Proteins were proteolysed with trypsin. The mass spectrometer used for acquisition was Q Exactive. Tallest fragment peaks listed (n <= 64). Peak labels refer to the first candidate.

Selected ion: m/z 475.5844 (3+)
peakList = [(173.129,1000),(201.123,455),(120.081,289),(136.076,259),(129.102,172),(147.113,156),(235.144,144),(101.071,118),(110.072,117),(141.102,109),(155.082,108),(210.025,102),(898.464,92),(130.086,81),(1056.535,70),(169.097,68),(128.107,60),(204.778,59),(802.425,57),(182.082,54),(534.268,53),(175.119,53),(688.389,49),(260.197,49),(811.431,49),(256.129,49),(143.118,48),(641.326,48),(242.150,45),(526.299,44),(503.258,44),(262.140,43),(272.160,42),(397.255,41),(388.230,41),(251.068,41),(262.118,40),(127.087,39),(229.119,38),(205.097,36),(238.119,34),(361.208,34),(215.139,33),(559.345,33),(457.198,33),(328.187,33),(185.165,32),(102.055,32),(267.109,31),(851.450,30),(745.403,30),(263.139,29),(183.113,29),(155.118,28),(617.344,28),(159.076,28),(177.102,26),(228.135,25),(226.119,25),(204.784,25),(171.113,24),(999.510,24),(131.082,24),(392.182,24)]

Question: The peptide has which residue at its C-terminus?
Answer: That is lysine (K).

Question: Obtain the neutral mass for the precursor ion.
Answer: M = (m/z − 1.00728) × 3 = 1423.731 Da.

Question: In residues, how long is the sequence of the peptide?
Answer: Its length is 14 residues.

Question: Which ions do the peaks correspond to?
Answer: 173.129: a2, 201.123: b2, 129.102: y1-H2O, 147.113: y1, 110.072: imm. H, 141.102: internal AP-CO, 155.082: internal PG, 898.464: y8, 130.086: y1-NH3, 1056.535: y10, 169.097: internal AP, 260.197: y2, 811.431: y7, 256.129: internal PGT, 143.118: internal VA-CO, 641.326: y5, 526.299: y4, 272.160: b3, 397.255: y3, 127.087: internal PG-CO, 229.119: internal LD, 238.119: internal PGT-H2O, 102.055: imm. E, 267.109: internal EH, 183.113: b2-H2O, 159.076: internal GT, 226.119: internal APG, 171.113: internal VA, 999.510: y9, 131.082: internal GT-CO

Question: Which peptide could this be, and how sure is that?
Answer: TVAPGTSGLDEHLK
Chance of being right: 99%

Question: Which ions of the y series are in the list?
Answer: y1, y2, y3, y4, y5, y7, y8, y9 and y10.

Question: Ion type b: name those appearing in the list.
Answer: b2 and b3.

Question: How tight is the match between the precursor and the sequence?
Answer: Compared with the calculated m/z (475.5842), the error amounts to +0.5 ppm.